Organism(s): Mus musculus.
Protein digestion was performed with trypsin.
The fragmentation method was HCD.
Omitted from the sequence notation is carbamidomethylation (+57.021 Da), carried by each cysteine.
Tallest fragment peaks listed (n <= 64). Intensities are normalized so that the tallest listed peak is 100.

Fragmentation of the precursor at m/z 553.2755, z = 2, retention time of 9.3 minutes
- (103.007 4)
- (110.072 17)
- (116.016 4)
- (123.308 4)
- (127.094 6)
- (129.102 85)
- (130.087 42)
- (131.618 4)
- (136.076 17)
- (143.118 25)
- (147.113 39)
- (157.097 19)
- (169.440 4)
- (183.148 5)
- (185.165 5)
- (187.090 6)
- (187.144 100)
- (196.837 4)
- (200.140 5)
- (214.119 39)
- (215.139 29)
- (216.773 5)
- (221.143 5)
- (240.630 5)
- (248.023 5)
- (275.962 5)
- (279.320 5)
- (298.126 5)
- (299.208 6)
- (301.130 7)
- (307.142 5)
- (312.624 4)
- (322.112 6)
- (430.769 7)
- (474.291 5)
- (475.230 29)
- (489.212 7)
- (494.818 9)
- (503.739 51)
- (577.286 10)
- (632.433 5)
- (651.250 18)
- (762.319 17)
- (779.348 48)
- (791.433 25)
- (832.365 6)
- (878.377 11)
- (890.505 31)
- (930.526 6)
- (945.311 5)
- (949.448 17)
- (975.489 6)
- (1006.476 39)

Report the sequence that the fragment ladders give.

Converting the precursor at m/z 553.2755 (2+) to neutral mass gives 1104.536 Da.

y series read C-terminus first; origin at water plus a proton (19.018):
y1 147.113: +128.095 = K
y2 307.142: +160.029 = C(+57.02)
y4 577.286: +270.144 = a gap consistent with N + R
y6 779.348: +202.062 = a gap consistent with A + M, or D + S
y8 949.448: +170.100 = a gap consistent with A + V, or G + L/I
y9 1006.476: +57.028 = G
From the final y ion to the full peptide (MH+): 99.07 = V

Here is the b series, read from the N-terminus and starting from a proton (1.007):
b? 157.097: +156.090 = a gap consistent with R, or G + V
b? 214.119: +57.022 = G

Given the precursor mass, the b ion at 214.119 and the y ion at 779.348 break bonds that are 113.08 apart: L/I

Putting the steps together: VGGL[gap 202.062][gap 270.144]CK. This is not a full sequence. L stands for leucine or isoleucine, which have the same mass.

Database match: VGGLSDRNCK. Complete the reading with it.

The gap of 202.062 is SD, calculated 202.059.
The gap of 270.144 is RN, calculated 270.144.
The peptide's calculated mass is 1104.535 Da.

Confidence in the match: firm, 99%
What each peak is: 147.113 -> y1; 307.142 -> y2; 577.286 -> y4; 779.348 -> y6; 949.448 -> y8; 475.230 -> y8^2+; 1006.476 -> y9; 503.739 -> y9^2+; 157.097 -> b2; 214.119 -> b3; 130.087 -> y1-17; 762.319 -> y6-17; 129.102 -> a2